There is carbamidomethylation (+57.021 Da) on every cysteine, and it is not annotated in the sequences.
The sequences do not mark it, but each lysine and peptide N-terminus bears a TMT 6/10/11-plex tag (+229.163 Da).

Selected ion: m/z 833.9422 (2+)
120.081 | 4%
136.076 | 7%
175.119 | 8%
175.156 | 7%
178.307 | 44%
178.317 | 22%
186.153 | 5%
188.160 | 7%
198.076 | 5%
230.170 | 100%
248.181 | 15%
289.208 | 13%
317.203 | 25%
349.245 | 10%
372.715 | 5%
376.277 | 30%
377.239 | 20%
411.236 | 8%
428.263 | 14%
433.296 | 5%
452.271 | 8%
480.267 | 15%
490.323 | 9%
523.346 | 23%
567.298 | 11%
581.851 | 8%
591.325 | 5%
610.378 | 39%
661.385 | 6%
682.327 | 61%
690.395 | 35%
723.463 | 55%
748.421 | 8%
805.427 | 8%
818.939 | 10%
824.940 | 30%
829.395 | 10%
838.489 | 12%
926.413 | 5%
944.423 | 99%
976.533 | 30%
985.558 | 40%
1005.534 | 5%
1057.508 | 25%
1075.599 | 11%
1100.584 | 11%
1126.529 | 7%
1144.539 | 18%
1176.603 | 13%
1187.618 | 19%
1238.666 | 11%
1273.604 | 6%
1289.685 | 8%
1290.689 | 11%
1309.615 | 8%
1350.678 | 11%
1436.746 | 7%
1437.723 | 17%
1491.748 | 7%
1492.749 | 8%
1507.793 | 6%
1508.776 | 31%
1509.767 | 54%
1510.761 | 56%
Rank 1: SYSDFDISFK (99%)
PTMs: only the fixed ones
Chemical formula: C72[13C]8H117N13[15N]2O23
Monoisotopic mass: 1665.8656 Da
Explained intensity: 56%
Cleavages seen: 9 of 9
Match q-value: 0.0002
Neutral mass: 1665.870 Da
Assignments: Imm-F at 120.081, Imm-Y at 136.076, whole tag at 230.170, a1+ at 289.208, b1+ at 317.203, y1+ at 376.277, y5-NH3++ at 411.236, a2+ at 452.271, b2+ at 480.267, y2+ at 523.346, b3+ at 567.298, y3+ at 610.378, b4+ at 682.327, y4+ at 723.463, parent-H2O++ at 824.940, b5+ at 829.395, y5+ at 838.489, b6-H2O+ at 926.413, b6+ at 944.423, y6+ at 985.558, b7+ at 1057.508, y7+ at 1100.584, b8-H2O+ at 1126.529, b8+ at 1144.539, y8+ at 1187.618, b9-H2O+ at 1273.604, y9+ at 1350.678
Another precursor seems to contribute: FLGNSIDVYPVGR, 2+, precursor 833.46. Ions: y1+ at 175.119, y4+ at 428.263, b2+ at 490.323, y5+ at 591.325, b4+ at 661.385, y6+ at 690.395, b5+ at 748.421, y7+ at 805.427, b7+ at 976.533, y9+ at 1005.534, b8+ at 1075.599, y11+ at 1176.603, b9+ at 1238.666, y12+ at 1289.685

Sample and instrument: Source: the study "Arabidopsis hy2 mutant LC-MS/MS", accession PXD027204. Material from Arabidopsis thaliana was analysed. The sample: strain: Col-4; material: seedlings; genotype: wild type; medium: half-strength Murashige and Skoog, 1% sucrose, agar; fraction: 5. Protein digestion was performed with trypsin. The instrument in this experiment was Orbitrap Fusion Lumos; ions were fragmented by HCD.